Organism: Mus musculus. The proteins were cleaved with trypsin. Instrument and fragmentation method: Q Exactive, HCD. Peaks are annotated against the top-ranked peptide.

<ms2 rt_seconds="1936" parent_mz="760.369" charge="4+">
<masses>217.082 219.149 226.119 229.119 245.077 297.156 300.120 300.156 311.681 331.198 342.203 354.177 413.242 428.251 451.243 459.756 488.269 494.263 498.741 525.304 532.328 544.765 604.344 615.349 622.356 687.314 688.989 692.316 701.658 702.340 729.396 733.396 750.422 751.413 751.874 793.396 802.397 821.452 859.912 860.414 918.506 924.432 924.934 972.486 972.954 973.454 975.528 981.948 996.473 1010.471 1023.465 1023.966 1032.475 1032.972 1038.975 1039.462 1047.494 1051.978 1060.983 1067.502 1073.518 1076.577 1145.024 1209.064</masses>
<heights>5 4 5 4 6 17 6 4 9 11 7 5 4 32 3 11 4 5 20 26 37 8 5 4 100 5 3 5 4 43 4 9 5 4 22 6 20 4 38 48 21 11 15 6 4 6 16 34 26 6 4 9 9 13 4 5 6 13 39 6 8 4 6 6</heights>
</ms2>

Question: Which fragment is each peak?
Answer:
331.20,y3 +PSK
428.25,y4 +P
525.30,y5 +P
622.36,y6 +P
311.68,y6++
750.42,y7 +Q
821.45,y8 +A
918.51,y9 +P
459.76,y9++
975.53,y10 +G
488.27,y10++
1076.58,y11 +T
544.77,b9++
702.34,b12++ +LSD
751.87,b13++ +V
802.40,b14++ +T
859.91,b15++ +D
924.43,b16++ +E
981.95,b17++ +D
1032.48,b18++ +T
1060.98,b19++ +G
1145.02,b21++ +PA
1209.06,b22++ +Q
604.34,y6-H2O
733.40,y7-NH3
451.24,y9-NH3++
793.40,b14-H2O++
972.95,b17-H2O++
1023.47,b18-H2O++
1023.97,b18-NH3++
1051.98,b19-H2O++
217.08,int. TD
226.12,int. QP
229.12,int. DL
245.08,int. ED
297.16,int. PAQ
354.18,int. GPAQ
860.41,b15++ 13C
924.93,b16++ 13C
973.45,b17-H2O++ 13C
1032.97,b18++ 13C

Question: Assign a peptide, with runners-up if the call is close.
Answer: MGRFPVREDLSDVTDEDTGPAQPPPPSK, 0.99

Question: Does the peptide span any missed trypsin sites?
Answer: 2, C-terminal to R3 and R7.